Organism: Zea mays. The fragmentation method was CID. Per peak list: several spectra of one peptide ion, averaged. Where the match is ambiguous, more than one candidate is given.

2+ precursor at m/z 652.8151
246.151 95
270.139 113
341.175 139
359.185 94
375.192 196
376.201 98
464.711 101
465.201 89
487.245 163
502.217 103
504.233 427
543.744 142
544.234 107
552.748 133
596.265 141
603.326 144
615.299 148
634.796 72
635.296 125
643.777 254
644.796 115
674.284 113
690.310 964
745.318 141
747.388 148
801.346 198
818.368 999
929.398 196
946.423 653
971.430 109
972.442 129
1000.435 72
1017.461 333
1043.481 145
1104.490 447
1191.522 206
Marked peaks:
246.151: y(2)
270.139: b(3)-H2O
341.175: b(4)-H2O
359.185: b(4)
375.192: y(3)
376.201: y(3) iso1
464.711: y(7)-H2O++
465.201: y(7)-NH3++
487.245: b(5)
504.233: y(4)
543.744: y(9)-H2O++
544.234: y(9)-NH3++
552.748: y(9)++
596.265: y(10)++
615.299: b(6)
690.310: y(5)
801.346: y(6)-NH3
818.368: y(6)
929.398: y(7)-NH3
946.423: y(7)
1000.435: y(8)-NH3
1017.461: y(8)
1104.490: y(9)
1191.522: y(10)
Peptide matches:
  LSSAQQWEEAR | high
Modifications: none